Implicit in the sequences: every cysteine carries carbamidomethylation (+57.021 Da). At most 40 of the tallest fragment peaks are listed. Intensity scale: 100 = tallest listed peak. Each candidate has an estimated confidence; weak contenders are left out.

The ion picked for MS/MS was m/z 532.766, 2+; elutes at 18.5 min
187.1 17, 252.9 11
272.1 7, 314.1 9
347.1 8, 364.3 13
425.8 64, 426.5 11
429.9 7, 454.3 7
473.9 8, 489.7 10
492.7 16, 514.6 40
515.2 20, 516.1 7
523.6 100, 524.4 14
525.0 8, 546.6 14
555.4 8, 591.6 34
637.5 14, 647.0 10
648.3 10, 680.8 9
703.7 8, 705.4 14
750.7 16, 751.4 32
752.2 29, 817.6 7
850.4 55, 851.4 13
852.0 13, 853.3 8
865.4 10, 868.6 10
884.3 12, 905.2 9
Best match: TLVCVQCGK
Posterior probability: 98%
Monoisotopic mass: 1063.5154 Da; Matched intensity: 50%; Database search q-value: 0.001; Protein match: 4Fe-4S binding protein (dmsB, A0A1F2PF39); Location: 49-57; Measured neutral mass: 1063.517 Da; Residues whose order the peaks leave open: T1-L2, V5-Q6, C7-K9
Identified fragments: 364.3 y3, 591.6 y5, 751.4 y6, 850.4 y7, 425.8 y7++, 314.1 b3, 347.1 y3-NH3, 555.4 b5-H2O, 187.1 a2 or y2-NH3, 523.6 precursor-H2O++, 851.4 y7 isotope

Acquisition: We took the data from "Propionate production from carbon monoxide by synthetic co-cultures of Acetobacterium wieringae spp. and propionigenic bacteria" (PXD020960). Organisms in this study: Acetobacterium wieringae and Anaerotignum neopropionicum DSM 3847. Recorded for this sample: strain: Acetobacterium wieringae strain JM + Anaerotignum neopropionicum DSM 3847; material: cell pellet; treatment: carbon monoxide with 20 mM acetate; medium: basal medium with 1 mM formate, 0.1 g/L yeast extract, 20 mM acetate, CO/N2/CO2 (50:30:20) headspace; time: day 15; extract: SDS lysate, in-gel trypsin digest; fraction: gel slice 4. The proteins had been digested by trypsin. How were the spectra acquired? On LTQ Orbitrap, using CID. Low-resolution MS/MS; allow 0.5 m/z on fragment masses.